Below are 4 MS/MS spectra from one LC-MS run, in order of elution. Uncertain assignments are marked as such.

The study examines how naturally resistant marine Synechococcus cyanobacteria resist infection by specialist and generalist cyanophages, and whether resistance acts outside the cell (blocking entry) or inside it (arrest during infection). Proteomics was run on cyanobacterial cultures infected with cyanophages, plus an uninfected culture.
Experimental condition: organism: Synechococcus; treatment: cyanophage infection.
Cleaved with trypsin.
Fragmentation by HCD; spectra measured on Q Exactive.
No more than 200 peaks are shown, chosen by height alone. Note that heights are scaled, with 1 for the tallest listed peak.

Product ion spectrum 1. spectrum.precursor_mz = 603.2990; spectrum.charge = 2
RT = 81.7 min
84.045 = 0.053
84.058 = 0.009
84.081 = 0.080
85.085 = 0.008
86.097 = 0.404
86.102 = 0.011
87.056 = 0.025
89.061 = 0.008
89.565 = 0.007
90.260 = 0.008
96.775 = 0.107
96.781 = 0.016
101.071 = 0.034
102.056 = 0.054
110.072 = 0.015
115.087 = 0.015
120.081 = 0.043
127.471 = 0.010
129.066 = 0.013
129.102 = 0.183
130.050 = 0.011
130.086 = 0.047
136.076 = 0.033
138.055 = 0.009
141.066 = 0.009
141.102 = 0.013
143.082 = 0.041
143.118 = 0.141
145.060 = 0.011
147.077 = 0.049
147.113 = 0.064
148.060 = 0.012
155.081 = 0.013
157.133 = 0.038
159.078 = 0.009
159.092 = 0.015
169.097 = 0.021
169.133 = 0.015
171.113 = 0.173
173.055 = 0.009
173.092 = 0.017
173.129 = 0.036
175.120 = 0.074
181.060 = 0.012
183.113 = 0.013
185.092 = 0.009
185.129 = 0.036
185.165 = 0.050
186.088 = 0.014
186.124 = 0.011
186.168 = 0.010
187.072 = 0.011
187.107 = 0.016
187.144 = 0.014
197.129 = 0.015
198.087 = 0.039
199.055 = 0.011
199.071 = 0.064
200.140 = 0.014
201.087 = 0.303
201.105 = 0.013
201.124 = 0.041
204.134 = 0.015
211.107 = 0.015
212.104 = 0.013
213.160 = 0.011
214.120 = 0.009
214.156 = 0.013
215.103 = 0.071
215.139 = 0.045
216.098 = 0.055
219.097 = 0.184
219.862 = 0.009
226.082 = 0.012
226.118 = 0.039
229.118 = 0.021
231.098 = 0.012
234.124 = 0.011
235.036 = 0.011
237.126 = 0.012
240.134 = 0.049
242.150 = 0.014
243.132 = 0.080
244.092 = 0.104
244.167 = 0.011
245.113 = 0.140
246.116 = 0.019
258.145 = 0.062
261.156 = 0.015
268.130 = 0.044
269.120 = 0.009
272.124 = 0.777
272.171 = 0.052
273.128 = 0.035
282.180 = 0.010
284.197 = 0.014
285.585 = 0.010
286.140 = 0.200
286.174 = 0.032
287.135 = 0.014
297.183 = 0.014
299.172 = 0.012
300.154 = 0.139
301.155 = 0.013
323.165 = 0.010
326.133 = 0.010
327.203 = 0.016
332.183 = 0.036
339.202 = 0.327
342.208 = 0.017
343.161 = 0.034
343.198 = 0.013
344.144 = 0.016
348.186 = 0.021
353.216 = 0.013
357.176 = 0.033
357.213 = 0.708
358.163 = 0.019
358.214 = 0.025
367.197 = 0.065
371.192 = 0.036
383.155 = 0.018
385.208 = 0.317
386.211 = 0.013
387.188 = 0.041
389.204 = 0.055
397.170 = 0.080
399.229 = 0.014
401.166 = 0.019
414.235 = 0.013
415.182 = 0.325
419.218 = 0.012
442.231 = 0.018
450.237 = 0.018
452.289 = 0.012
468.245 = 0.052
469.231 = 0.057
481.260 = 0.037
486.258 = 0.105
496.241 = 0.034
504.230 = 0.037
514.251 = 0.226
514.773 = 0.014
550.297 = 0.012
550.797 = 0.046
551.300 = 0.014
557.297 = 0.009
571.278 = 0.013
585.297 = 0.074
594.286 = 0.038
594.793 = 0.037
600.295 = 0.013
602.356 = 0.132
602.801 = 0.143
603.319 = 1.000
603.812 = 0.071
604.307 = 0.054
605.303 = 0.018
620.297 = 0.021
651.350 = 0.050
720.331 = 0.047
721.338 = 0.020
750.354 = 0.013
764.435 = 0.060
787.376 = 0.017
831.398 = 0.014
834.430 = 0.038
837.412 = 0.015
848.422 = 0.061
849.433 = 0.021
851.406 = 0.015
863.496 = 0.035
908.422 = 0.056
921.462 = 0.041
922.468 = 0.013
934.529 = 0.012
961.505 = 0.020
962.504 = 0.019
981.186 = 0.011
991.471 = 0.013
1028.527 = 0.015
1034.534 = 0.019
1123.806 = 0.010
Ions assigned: [(147.11, "y1 +K"), (261.16, "y2 +N"), (348.19, "y3 +S"), (605.30, "y5 +WA"), (720.33, "y6 +D"), (848.42, "y7 +K"), (961.51, "y8 +I"), (481.26, "y8^2"), (244.09, "b2 +NE"), (357.18, "b3 +I"), (600.30, "b5 +KD"), (129.10, "y1-H2O"), (130.09, "y1-NH3"), (831.40, "y7-NH3"), (226.08, "b2-H2O"), (468.25, "b4-NH3"), (87.06, "a1"), (216.10, "a2"), (594.29, "precursor-NH3^2"), (602.80, "precursor^2"), (84.05, "imm. E-H2O"), (84.08, "imm. K-NH3"), (86.10, "imm. L/I"), (102.06, "imm. E"), (159.09, "imm. W"), (85.09, "imm. K-NH3 13C"), (594.79, "precursor-NH3^2 13C"), (721.34, "y6 13C"), (849.43, "y7 13C"), (962.50, "y8 13C")]
First choice: NEIKDWASNK via the M+1 peak, moderate, 75%
Precursor neutral mass: 1204.583 Da (M+1 peak)

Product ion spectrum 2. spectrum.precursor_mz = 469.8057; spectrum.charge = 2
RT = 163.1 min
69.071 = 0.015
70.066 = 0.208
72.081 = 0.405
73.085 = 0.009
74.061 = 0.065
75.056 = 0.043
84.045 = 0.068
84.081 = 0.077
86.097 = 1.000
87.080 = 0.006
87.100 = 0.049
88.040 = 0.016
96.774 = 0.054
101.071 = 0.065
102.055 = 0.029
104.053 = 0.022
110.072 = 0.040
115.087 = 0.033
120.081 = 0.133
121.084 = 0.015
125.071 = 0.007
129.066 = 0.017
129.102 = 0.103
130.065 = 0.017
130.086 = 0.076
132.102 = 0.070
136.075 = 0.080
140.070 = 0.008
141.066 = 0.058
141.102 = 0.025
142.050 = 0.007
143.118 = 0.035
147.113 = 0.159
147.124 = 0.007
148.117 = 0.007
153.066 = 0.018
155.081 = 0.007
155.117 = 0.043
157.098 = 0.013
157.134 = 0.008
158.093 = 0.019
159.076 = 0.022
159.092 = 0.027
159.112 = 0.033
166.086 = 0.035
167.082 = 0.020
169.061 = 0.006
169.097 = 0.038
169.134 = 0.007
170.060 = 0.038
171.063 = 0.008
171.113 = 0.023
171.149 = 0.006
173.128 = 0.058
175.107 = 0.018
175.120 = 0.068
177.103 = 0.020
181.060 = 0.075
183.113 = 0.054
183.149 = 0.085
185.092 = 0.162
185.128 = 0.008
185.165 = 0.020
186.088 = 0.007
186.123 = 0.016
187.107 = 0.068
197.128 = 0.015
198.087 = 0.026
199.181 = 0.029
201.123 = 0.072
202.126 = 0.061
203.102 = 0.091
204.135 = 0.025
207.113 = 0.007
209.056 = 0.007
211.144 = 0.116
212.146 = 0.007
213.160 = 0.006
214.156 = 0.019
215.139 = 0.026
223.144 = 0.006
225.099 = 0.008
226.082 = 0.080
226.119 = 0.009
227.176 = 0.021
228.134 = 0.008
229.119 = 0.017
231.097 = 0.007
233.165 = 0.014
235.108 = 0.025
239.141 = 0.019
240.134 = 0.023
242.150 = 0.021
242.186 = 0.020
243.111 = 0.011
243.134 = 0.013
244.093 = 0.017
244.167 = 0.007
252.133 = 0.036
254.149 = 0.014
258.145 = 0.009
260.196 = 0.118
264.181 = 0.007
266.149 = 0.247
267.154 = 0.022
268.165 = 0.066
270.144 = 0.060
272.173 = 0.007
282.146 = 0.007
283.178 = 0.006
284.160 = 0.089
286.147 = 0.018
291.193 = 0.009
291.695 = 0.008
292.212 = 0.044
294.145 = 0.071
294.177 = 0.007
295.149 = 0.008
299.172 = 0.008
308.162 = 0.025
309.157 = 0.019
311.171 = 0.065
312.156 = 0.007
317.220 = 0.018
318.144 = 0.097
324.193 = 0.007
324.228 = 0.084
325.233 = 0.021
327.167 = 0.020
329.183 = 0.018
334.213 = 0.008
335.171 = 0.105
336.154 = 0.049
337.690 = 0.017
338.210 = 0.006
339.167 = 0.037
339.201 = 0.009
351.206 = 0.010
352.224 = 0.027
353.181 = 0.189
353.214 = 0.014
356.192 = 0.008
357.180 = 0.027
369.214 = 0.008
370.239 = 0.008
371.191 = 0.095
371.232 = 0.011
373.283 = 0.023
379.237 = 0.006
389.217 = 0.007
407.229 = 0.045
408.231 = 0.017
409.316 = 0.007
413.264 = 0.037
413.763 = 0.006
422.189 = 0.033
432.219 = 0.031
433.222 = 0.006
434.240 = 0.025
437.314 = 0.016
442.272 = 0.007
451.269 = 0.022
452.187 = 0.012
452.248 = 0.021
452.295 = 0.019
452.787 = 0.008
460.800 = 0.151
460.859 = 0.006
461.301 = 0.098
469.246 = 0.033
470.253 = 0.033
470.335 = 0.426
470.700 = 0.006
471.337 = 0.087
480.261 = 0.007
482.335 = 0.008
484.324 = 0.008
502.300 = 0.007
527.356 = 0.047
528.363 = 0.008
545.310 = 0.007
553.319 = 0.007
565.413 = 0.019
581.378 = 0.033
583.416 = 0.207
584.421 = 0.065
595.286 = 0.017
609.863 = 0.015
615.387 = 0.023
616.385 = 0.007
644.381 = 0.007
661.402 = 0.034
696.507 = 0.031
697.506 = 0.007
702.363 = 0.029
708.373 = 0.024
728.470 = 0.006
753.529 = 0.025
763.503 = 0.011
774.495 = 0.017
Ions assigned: [(147.11, "y1 +K"), (260.20, "y2 +L"), (373.28, "y3 +L"), (583.42, "y5 +LP"), (292.21, "y5^2"), (696.51, "y6 +I"), (753.53, "y7 +G"), (186.09, "b1 +(+57.02)-Q"), (243.11, "b2 +G"), (356.19, "b3 +I"), (129.10, "y1-H2O"), (130.09, "y1-NH3"), (242.19, "y2-H2O"), (225.10, "b2-H2O"), (226.08, "b2-NH3"), (339.17, "b3-NH3"), (451.27, "b4-H2O"), (452.25, "b4-NH3"), (661.40, "b6-H2O"), (158.09, "a1"), (460.80, "precursor-H2O^2"), (324.23, "int. ILP"), (437.31, "int. ILPL"), (70.07, "imm. P"), (84.05, "imm. Q-NH3"), (84.08, "imm. K-NH3"), (86.10, "imm. L/I"), (101.07, "imm. Q"), (87.10, "imm. L/I 13C"), (148.12, "y1 13C"), (325.23, "int. ILP 13C"), (461.30, "precursor-H2O^2 13C"), (584.42, "y5 13C"), (697.51, "y6 13C")]
First choice: (+57.02)-QGILPLLK, moderate, 70%
Precursor neutral mass: 937.597 Da

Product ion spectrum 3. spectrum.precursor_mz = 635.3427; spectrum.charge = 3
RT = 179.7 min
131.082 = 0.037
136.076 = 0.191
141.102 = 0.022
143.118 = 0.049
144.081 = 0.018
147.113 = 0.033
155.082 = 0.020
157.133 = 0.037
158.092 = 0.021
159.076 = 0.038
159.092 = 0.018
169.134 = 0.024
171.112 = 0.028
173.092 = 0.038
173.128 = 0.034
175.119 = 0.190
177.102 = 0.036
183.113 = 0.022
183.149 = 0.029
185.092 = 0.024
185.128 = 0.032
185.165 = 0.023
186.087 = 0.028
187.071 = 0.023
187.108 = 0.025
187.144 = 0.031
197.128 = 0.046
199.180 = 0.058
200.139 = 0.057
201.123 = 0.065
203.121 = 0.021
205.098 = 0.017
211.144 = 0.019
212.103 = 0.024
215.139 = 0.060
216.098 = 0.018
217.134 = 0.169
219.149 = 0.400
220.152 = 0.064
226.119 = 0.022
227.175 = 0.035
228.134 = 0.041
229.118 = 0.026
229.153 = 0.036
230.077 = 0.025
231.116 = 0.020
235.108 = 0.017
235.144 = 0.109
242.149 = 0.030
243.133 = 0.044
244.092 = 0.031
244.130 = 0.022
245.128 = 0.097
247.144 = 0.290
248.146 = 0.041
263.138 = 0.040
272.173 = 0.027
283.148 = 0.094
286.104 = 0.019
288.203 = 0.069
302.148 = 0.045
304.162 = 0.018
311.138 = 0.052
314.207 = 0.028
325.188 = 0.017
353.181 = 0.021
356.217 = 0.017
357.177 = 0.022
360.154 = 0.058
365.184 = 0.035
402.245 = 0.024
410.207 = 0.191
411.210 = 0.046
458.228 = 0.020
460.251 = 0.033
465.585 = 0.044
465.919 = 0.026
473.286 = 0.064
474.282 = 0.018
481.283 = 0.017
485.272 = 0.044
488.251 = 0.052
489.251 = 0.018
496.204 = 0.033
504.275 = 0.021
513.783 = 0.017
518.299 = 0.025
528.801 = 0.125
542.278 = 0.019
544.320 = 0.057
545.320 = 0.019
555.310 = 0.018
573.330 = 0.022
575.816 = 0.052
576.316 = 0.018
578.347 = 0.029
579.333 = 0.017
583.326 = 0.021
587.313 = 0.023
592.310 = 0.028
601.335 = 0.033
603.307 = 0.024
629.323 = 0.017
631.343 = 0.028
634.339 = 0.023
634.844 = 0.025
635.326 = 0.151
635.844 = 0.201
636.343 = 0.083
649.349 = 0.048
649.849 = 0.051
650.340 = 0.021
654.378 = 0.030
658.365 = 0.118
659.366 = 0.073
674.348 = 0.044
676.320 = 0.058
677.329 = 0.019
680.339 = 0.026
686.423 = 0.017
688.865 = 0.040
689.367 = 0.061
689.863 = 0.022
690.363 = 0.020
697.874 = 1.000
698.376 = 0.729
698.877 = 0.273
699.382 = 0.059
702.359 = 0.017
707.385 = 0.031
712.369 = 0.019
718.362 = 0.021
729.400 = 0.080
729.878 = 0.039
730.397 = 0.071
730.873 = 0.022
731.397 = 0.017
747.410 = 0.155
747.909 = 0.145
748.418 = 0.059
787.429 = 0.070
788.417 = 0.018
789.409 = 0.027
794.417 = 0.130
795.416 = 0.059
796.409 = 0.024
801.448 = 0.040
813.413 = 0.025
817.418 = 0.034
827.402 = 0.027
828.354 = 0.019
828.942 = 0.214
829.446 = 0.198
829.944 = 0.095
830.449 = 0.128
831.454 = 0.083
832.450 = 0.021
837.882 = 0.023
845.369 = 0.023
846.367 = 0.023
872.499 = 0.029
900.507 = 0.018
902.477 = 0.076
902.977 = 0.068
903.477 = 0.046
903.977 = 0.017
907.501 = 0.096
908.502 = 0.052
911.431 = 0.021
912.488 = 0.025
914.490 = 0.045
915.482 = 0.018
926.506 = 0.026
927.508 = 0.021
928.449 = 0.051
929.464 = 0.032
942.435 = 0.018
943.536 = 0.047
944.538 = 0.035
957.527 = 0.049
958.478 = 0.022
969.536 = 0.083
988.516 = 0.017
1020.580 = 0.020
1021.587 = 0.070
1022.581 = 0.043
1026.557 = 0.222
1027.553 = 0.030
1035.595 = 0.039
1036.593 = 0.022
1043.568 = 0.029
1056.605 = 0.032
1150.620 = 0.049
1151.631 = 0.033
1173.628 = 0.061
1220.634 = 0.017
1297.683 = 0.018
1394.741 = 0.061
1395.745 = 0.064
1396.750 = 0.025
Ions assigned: [(175.12, "y1 +R"), (578.35, "y4 +QFK"), (707.39, "y5 +E"), (794.42, "y6 +S"), (907.50, "y7 +L"), (1035.60, "y8 +K"), (518.30, "y8^2"), (1150.62, "y9 +D"), (575.82, "y9^2"), (1297.68, "y10 +F"), (649.35, "y10^2"), (1394.74, "y11 +P"), (697.87, "y11^2"), (747.41, "y12^2 +V"), (828.94, "y13^2 +Y"), (902.48, "y14^2 +F"), (247.14, "b2 +VF"), (410.21, "b3 +Y"), (555.31, "b9^2"), (158.09, "y1-NH3"), (217.13, "y3-NH3^2"), (689.37, "y5-H2O"), (688.87, "y11-H2O^2"), (718.36, "b12-H2O^2"), (219.15, "a2"), (169.13, "int. VP-CO"), (173.13, "int. LS-CO"), (183.11, "int. LS-H2O"), (197.13, "int. VP"), (201.12, "int. LS"), (235.14, "int. YV-CO"), (244.13, "int. DK"), (245.13, "int. PF"), (263.14, "int. YV"), (311.14, "int. FY"), (360.15, "int. PFD"), (458.23, "int. LSEQ"), (488.25, "int. PFDK"), (601.34, "int. PFDKL"), (136.08, "imm. Y"), (220.15, "a2 13C"), (248.15, "b2 13C"), (411.21, "b3 13C"), (489.25, "int. PFDK 13C"), (576.32, "y9^2 13C"), (649.85, "y10^2 13C"), (698.38, "y11^2 13C"), (698.88, "y11^2 13C2"), (699.38, "y11^2 13C3"), (747.91, "y12^2 13C"), (795.42, "y6 13C"), (829.45, "y13^2 13C"), (829.94, "y13^2 13C2"), (830.45, "y13^2 13C3"), (902.98, "y14^2 13C"), (903.48, "y14^2 13C2"), (903.98, "y14^2 13C3"), (908.50, "y7 13C"), (1036.59, "y8 13C"), (1151.63, "y9 13C"), (1395.75, "y11 13C"), (1396.75, "y11 13C2")]
First choice: VFYVPFDKLSEQFKR via the M+1 peak, very high, 99%
PTMs: none
Precursor neutral mass: 1903.006 Da (M+1 peak)

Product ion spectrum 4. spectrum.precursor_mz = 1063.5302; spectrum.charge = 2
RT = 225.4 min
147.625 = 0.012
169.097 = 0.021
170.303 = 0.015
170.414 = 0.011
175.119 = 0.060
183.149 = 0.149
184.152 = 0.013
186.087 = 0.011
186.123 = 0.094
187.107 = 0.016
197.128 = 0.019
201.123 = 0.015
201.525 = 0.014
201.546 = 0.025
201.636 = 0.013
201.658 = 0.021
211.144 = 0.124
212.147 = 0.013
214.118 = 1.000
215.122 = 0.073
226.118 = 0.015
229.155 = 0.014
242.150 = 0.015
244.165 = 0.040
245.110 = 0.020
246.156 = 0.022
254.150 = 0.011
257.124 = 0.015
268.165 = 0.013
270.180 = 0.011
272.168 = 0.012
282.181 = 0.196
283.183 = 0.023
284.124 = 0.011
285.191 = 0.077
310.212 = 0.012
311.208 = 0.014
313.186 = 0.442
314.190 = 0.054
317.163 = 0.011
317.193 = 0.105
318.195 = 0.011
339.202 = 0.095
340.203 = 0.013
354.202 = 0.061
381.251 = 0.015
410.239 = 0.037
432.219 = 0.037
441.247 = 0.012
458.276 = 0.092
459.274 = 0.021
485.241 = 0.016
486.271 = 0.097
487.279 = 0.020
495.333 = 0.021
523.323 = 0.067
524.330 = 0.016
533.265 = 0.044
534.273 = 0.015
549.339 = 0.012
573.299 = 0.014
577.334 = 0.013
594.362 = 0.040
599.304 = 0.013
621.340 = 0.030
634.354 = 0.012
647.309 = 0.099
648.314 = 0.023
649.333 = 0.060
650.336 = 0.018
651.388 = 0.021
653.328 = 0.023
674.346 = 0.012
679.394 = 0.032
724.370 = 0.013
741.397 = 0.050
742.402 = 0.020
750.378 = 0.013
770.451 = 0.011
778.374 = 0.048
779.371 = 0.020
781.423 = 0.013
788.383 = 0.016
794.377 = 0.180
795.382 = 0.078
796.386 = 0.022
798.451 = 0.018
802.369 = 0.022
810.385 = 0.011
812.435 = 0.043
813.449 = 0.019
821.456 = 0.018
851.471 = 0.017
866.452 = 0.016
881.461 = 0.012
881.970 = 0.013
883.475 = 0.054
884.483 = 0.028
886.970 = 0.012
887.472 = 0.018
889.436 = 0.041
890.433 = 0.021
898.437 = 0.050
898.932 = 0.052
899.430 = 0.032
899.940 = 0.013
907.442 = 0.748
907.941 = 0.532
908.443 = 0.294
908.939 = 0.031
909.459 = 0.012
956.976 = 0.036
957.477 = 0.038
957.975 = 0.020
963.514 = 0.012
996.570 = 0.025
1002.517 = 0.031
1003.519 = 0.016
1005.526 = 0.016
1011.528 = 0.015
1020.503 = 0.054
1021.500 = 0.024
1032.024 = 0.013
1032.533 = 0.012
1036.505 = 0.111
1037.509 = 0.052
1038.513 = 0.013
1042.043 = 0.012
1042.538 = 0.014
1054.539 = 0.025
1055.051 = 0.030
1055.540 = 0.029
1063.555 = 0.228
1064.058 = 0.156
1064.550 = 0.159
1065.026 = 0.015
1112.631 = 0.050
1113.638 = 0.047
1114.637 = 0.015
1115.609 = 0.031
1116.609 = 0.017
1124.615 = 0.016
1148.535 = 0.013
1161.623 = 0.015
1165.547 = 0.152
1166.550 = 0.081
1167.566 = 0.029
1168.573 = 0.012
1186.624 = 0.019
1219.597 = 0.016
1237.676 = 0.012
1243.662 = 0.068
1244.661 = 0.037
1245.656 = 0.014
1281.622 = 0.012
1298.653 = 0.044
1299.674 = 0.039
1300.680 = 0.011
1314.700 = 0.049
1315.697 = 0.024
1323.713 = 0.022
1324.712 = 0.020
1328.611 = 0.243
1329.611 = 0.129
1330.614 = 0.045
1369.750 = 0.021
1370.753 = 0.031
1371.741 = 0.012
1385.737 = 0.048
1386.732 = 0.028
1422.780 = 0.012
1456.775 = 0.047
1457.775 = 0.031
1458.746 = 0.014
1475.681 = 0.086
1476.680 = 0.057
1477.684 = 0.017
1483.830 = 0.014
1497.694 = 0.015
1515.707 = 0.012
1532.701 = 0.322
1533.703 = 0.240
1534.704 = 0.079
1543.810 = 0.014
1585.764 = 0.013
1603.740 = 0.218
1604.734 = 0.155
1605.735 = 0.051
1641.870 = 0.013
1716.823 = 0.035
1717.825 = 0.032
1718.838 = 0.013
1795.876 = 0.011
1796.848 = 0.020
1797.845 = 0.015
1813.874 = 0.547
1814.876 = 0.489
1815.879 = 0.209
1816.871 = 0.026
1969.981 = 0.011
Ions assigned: [(175.12, "y1 +R"), (246.16, "y2 +A"), (317.19, "y3 +A"), (432.22, "y4 +D"), (533.27, "y5 +T"), (647.31, "y6 +N"), (794.38, "y7 +F"), (1036.51, "y9 +EI"), (1165.55, "y10 +E"), (1328.61, "y11 +Y"), (1475.68, "y12 +F"), (1532.70, "y13 +G"), (1603.74, "y14 +A"), (802.37, "y14^2"), (1716.82, "y15 +L"), (1813.87, "y16 +P"), (907.44, "y16^2"), (956.98, "y17^2 +V"), (214.12, "b2 +(+57.02)-VG"), (313.19, "b3 +V"), (410.24, "b4 +P"), (523.32, "b5 +L"), (594.36, "b6 +A"), (651.39, "b7 +G"), (798.45, "b8 +F"), (1219.60, "b11 +YEE"), (1795.88, "y16-H2O"), (1796.85, "y16-NH3"), (898.44, "y16-H2O^2"), (186.12, "a2"), (285.19, "a3"), (770.45, "a8"), (183.15, "int. PL-CO"), (197.13, "int. VP"), (211.14, "int. PL"), (242.15, "int. LAG"), (254.15, "int. GVP"), (282.18, "int. PLA"), (310.21, "int. VPL"), (339.20, "int. PLAG"), (381.25, "int. VPLA"), (486.27, "int. PLAGF"), (649.33, "int. PLAGFY"), (184.15, "int. PL-CO 13C"), (212.15, "int. PL 13C"), (215.12, "b2 13C"), (283.18, "int. PLA 13C"), (314.19, "b3 13C"), (318.20, "y3 13C"), (340.20, "int. PLAG 13C"), (487.28, "int. PLAGF 13C"), (524.33, "b5 13C"), (534.27, "y5 13C"), (648.31, "y6 13C"), (650.34, "int. PLAGFY 13C"), (795.38, "y7 13C"), (796.39, "y7 13C2"), (898.93, "y16-H2O^2 13C"), (899.43, "y16-H2O^2 13C2"), (907.94, "y16^2 13C"), (908.44, "y16^2 13C2"), (908.94, "y16^2 13C3"), (957.48, "y17^2 13C"), (957.98, "y17^2 13C2"), (1037.51, "y9 13C"), (1038.51, "y9 13C2"), (1166.55, "y10 13C"), (1329.61, "y11 13C"), (1330.61, "y11 13C2"), (1476.68, "y12 13C"), (1477.68, "y12 13C2"), (1533.70, "y13 13C"), (1534.70, "y13 13C2"), (1604.73, "y14 13C"), (1605.74, "y14 13C2"), (1717.83, "y15 13C"), (1718.84, "y15 13C2"), (1797.85, "y16-NH3 13C"), (1814.88, "y16 13C"), (1815.88, "y16 13C2"), (1816.87, "y16 13C3")]
First choice: (+57.02)-VGVPLAGFYEEIFNTDAAR, moderate, 75%
Precursor neutral mass: 2125.046 Da